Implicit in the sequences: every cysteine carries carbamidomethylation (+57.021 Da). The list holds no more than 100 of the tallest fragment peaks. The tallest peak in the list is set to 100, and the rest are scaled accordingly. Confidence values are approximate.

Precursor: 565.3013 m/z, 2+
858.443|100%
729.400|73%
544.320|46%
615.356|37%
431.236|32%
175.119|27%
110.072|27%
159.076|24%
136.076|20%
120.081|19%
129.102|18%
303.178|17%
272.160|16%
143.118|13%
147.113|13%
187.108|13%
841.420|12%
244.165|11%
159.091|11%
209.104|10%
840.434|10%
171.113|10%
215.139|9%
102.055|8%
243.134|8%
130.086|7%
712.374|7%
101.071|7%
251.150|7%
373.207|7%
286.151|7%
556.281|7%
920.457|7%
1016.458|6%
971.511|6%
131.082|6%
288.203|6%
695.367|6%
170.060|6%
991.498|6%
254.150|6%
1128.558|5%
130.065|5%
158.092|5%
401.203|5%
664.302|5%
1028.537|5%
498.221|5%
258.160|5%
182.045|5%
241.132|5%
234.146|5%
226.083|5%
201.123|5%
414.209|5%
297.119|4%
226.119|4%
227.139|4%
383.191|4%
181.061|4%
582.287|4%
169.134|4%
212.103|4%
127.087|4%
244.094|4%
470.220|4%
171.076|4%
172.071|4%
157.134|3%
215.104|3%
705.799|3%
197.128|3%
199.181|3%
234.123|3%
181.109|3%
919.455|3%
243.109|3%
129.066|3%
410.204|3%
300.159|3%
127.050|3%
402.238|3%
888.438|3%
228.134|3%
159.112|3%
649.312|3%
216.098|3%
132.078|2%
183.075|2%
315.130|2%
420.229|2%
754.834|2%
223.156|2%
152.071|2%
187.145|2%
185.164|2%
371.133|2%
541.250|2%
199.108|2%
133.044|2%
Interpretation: TGIENALQQR
Match probability: 99%
Other possibilities: nothing close
Theoretical neutral mass: 1128.5887 Da
Precursor mass error: -0.6 ppm
Explained intensity: 60%
Bond coverage: 8 of 9
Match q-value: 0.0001
Protein: Epithelial cell adhesion molecule (epcam, A0AC58H463)
Position in protein: 160-169
Precursor neutral mass: 1128.588 Da
Stretches of unproven order: T1-G2
Fragment assignments:
* 101.07 = imm Q
* 102.06 = imm E
* 131.08 = a2+
* 143.12 = internal GI-CO
* 158.09 = y1-NH3+
* 159.08 = b2+
* 171.11 = internal GI
* 175.12 = y1+
* 215.14 = internal IE-CO
* 216.10 = internal EN-CO
* 226.08 = internal EN-H2O
* 243.13 = internal IE
* 244.09 = internal EN
* 244.17 = a3+
* 254.15 = b3-H2O+
* 272.16 = b3+
* 286.15 = y2-NH3+
* 297.12 = internal ENA-H2O
* 303.18 = y2+
* 315.13 = internal ENA
* 373.21 = a4+
* 383.19 = b4-H2O+
* 401.20 = b4+
* 414.21 = y3-NH3+
* 431.24 = y3+
* 498.22 = b5-NH3+
* 544.32 = y4+
* 615.36 = y5+
* 712.37 = y6-NH3+
* 729.40 = y6+
* 840.43 = y7-H2O+
* 841.42 = y7-NH3+
* 858.44 = y7+

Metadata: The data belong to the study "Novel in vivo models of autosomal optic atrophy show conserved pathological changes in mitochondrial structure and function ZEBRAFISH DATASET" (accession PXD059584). The analysed material came from Danio rerio. Peptides were generated by digestion with trypsin. Acquisition instrument: Q Exactive. Multiply charged fragments may be listed at their singly charged m/z, since the data were charge-deconvoluted.